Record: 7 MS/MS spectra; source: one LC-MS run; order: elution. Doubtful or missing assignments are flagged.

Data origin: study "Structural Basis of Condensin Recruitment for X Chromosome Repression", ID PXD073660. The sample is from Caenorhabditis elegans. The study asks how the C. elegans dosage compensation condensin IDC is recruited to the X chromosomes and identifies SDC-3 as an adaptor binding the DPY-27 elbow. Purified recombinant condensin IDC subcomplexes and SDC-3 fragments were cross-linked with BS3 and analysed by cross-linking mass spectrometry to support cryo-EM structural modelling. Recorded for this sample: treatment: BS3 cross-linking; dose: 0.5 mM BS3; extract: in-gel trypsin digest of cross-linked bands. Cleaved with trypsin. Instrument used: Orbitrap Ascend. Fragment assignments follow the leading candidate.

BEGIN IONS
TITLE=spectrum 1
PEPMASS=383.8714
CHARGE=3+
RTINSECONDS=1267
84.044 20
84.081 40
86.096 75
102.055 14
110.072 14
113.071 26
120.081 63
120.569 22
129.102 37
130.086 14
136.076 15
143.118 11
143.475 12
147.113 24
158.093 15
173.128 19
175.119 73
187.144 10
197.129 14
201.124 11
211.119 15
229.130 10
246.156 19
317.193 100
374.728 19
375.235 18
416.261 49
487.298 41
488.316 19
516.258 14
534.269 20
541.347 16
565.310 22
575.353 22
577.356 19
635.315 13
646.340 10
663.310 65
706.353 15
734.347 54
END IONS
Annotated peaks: y1 at 175.119, y2 at 246.156, y3 at 317.193, y4 at 416.261, y5 at 487.298, b4 at 534.269, b5 at 663.310, b6 at 734.347, y1-NH3 at 158.093, y2-NH3 at 229.130, b4-H2O at 516.258, a5 at 635.315, a6 at 706.353, imm(E-H2O) at 84.044, imm(E) at 102.055, imm(Y) at 136.076
Interpretation: (+42.01)-ARYTEAVAAR (confidence 65%)

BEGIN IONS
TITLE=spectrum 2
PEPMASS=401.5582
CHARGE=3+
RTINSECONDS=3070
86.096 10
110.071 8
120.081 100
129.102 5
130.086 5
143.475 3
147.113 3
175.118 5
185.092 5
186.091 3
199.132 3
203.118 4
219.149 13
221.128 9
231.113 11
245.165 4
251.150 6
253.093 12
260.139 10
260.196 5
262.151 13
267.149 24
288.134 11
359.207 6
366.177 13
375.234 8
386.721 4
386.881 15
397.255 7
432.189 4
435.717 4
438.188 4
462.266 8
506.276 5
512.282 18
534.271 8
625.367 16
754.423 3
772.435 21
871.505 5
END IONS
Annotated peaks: y1 at 147.113, y2 at 260.196, y3 at 397.255, y3++ at 199.132, y4 at 512.282, y5 at 625.367, y6 at 772.435, y6++ at 386.721, y7 at 871.505, b2 at 185.092, y1-H2O at 129.102, y1-NH3 at 130.086, y6-H2O at 754.423, internal HL at 251.150, internal DH at 253.093, internal LDH at 366.177, imm(L/I) at 86.096, imm(H) at 110.071, imm(F) at 120.081
Interpretation: T(-18.01)TFVFLDHLK (confidence 45%) or TT(-18.01)FVFLDHLK (confidence 45%)
The doubt is over which residue is modified.

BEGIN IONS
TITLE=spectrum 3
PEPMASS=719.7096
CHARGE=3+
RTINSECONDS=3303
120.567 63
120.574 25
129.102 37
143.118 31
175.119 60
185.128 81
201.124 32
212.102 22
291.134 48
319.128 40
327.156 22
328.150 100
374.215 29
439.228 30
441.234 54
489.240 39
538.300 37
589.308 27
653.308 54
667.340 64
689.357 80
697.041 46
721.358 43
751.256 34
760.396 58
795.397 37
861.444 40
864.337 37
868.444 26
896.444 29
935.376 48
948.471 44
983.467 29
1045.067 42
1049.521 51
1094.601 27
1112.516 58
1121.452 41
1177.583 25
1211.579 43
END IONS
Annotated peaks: y1 at 175.119, y3 at 374.215, y4 at 489.240, y6 at 689.357, y7 at 760.396, y8 at 861.444, y9 at 948.471, y10 at 1049.521, y11 at 1177.583, b3 at 328.150, b4 at 441.234, a2 at 185.128
Interpretation: (+42.01)-GIDIINAQLQTSTASIDAQR (confidence 85%)

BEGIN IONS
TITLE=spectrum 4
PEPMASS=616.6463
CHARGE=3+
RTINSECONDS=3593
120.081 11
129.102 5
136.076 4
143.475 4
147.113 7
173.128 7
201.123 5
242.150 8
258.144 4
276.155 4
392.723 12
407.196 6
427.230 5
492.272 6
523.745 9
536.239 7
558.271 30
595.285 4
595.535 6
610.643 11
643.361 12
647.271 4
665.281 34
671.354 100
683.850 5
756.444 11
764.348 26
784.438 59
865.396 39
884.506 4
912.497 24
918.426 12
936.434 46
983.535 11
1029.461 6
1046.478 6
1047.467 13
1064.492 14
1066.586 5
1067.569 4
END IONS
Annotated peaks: y1 at 147.113, y2 at 276.155, y3 at 407.196, y4 at 536.239, y5 at 665.281, y6 at 764.348, y7 at 865.396, y8 at 936.434, y9 at 1064.492, b3 at 427.230, b4 at 558.271, b5 at 671.354, b6 at 784.438, b6++ at 392.723, b7 at 912.497, b8 at 983.535, b8++ at 492.272, y1-H2O at 129.102, y2-H2O at 258.144, y5-H2O at 647.271, y8-H2O at 918.426, y9-H2O at 1046.478, y9-NH3 at 1047.467, y9-H2O++ at 523.745, a5 at 643.361, a6 at 756.444, a7 at 884.506, parent-H2O+++ at 610.643, internal TV-CO at 173.128, internal TV at 201.123, internal LQ at 242.150
Interpretation: (+42.01)-REVMLLQATVEEMEK (confidence 75%)

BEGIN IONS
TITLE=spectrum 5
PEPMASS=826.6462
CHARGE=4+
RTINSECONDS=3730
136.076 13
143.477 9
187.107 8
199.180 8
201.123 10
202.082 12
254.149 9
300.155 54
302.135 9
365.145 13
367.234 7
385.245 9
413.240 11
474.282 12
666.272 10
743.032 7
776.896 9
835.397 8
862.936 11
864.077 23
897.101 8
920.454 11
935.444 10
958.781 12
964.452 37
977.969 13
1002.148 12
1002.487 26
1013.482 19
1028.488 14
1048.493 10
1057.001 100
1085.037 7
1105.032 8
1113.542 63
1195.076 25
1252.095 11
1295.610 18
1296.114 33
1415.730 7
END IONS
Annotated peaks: y3 at 474.282, y11 at 1415.730, y12++ at 776.896, y14++ at 862.936, y15++ at 920.454, y16++ at 977.969, y17++ at 1013.482, y18++ at 1057.001, y19++ at 1113.542, y20++ at 1195.076, y21++ at 1252.095, y22++ at 1295.610, y22+++ at 864.077, y23+++ at 897.101, y24+++ at 935.444, y25+++ at 964.452, y26+++ at 1002.148, b3 at 300.155, b4 at 413.240, y18-NH3++ at 1048.493, y19-NH3++ at 1105.032, a4 at 385.245, internal VS at 187.107, internal LS at 201.123, internal SN at 202.082, internal SDV at 302.135, internal SNY at 365.145, imm(Y) at 136.076, y26+++ isotope at 1002.487, y22++ isotope at 1296.114
Interpretation: ADLLSDVSNYISADDTAHDLK(+57.02)DANIDWLR (confidence 45%) or ADLLSDVSNYISADDTAHD(+57.02)LKDANIDWLR (confidence 20%)
The doubt is over which residue is modified.

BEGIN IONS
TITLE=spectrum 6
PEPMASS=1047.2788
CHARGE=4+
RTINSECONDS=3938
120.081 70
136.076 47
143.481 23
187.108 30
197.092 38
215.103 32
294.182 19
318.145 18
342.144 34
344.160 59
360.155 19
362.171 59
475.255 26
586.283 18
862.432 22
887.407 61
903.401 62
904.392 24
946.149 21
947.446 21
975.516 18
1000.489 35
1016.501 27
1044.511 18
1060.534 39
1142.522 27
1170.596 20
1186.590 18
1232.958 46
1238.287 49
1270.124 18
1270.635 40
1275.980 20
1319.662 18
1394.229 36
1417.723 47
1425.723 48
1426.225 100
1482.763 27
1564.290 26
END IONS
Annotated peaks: y2 at 294.182, y8 at 887.407, y9 at 1000.489, y11 at 1170.596, y23++ at 1270.124, y26++ at 1425.723, b2 at 215.103, b3 at 362.171, b4 at 475.255, b8 at 947.446, b9 at 1060.534, b32+++ at 1186.590, b2-H2O at 197.092, b3-H2O at 344.160, b11-NH3 at 1319.662, b25-H2O++ at 1426.225, a2 at 187.108, imm(F) at 120.081, imm(Y) at 136.076, y23++ isotope at 1270.635
Interpretation: (+26.02)-STFLSEQQLYLPTLGIENKPHVAFEM(+15.99)GLLGNSGMFFK (confidence 35%)

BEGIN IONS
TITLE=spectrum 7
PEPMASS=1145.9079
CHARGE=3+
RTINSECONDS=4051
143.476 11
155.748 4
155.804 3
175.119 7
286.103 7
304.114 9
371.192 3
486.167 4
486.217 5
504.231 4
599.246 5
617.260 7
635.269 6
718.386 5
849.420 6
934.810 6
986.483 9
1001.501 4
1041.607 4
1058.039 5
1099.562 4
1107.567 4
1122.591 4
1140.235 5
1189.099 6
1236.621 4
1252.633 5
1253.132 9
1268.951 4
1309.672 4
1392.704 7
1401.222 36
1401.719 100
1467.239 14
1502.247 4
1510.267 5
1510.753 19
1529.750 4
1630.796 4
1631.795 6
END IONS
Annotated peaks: y1 at 175.119, y6 at 718.386, y7 at 849.420, y8 at 986.483, y9 at 1099.562, y13 at 1529.750, y14 at 1630.796, y21++ at 1252.633, y24++ at 1401.222, y26++ at 1510.267, b3 at 304.114, b5 at 504.231, b6 at 635.269, y24-NH3++ at 1392.704, b3-H2O at 286.103, b5-H2O at 486.217, b6-H2O at 617.260, parent-NH3+++ at 1140.235, internal LEQ at 371.192, y21++ isotope at 1253.132, y24++ isotope at 1401.719, y14 isotope at 1631.795
Interpretation: TDSLSMPSIQYVLEQLTSNQTLHMNNTTIR (confidence 40%)